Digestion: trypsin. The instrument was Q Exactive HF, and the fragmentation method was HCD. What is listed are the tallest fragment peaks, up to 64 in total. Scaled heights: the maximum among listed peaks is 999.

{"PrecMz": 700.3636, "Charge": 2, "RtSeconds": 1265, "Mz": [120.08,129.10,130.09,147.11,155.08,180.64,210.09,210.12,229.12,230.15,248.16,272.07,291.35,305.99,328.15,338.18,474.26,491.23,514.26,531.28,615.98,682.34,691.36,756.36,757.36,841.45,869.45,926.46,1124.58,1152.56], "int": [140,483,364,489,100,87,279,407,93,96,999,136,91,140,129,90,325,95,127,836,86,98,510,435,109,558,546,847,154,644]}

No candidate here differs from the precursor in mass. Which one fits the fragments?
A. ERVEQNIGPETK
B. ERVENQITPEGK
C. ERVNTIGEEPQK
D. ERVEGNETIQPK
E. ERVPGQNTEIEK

Pick A, ERVEQNIGPETK.

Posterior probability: 99%
Peak annotations:
ion	m/z
y1-H2O	129.10
y1-NH3	130.09
y1	147.11
int(GP)	155.08
int(VE)	229.12
y2-H2O	230.15
y2	248.16
y4	474.26
b4	514.26
y5	531.28
precursor-H2O++	691.36
b6	756.36
a7	841.45
b7	869.45
b8	926.46
b10	1152.56